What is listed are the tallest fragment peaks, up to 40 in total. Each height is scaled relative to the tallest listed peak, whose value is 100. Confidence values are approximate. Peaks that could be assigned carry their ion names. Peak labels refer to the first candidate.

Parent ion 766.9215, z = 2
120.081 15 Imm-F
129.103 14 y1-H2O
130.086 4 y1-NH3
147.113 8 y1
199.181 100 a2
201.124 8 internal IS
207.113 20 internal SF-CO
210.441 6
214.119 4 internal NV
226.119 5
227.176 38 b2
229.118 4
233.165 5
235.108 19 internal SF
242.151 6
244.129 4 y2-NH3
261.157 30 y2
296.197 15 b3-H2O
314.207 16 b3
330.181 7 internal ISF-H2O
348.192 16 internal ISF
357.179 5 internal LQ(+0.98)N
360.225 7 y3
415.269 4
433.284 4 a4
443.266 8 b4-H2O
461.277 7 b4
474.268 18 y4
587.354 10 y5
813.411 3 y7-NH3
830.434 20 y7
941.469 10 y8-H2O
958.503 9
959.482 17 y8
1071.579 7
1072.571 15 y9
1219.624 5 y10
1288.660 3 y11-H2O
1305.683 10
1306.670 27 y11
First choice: LISFLQ(+0.98)NELNVNK [98%]
Chemical formula: C69H113N17O22 | Calculated mass: 1531.8246 Da | Precursor error: +2.5 ppm | Matched intensity: 89% | Backbone bonds with an ion: 10 of 12 | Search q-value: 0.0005 | Stretches of unproven order: N7-E8

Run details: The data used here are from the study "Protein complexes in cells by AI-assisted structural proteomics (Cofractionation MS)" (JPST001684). The biological material was derived from Bacillus subtilis subsp. subtilis str. 168. The sample: strain: 168. Proteolytic enzyme: trypsin. Tandem mass spectra were obtained on Q Exactive.